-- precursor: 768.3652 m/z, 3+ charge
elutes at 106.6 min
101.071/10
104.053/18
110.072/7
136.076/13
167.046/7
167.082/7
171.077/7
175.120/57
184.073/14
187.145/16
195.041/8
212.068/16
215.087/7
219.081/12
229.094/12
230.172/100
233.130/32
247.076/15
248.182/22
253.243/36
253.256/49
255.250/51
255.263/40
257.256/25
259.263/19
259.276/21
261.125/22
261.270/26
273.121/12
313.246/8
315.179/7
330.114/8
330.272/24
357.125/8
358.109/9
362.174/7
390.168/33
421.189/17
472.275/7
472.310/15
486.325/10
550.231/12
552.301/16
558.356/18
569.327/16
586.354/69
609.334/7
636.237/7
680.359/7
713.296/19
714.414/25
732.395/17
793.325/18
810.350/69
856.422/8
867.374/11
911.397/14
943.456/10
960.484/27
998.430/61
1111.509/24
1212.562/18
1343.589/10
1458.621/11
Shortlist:
- NNK[+229.1629]QMDMTLSTPYEMDR (prob. 99%)
Formula: C92[13C]4H156N25[15N]O33S3
Monoisotopic mass: 2302.0595 Da
Error: +6.2 ppm
Matched intensity: 63%
Backbone bonds with an ion: 14 of 16
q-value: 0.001
Observed mass: 2302.074 Da
Fragment annotation:
mz,ion
230.17,whole tag
810.35,y6
586.35,b3
998.43,y8
175.12,y1
390.17,int PYE
233.13,int PY-CO
960.48,b6
714.41,b4
1111.51,y9
261.13,int PY
713.30,y5
1212.56,y10
558.36,a3
104.05,imm(M)
793.33,y6-NH3
421.19,y3
732.40,int K[+229.1629]QMD
212.07,b2-NH3
569.33,b3-NH3
472.31,int NK[+229.1629]
247.08,int MD
911.40,y7
136.08,imm(Y)
273.12,y2-NH3
219.08,int MD-CO
550.23,y4
229.09,b2
1458.62,y12
101.07,imm(Q)
486.33,int K[+229.1629]Q
943.46,b6-NH3
636.24,int PYEMD
362.17,int TPY

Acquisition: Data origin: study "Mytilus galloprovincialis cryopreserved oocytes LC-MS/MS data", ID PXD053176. The sample derives from Mytilus galloprovincialis. Conditions of this sample: material: oocytes; multiplexed conditions: seawater control, DMSO 1.5 M, ethylene glycol 1.5 M, each cryoprotectant with flash freezing or monitored slow freezing; fraction: 8. Enzyme used for proteolysis: trypsin. Run on LTQ Orbitrap Elite.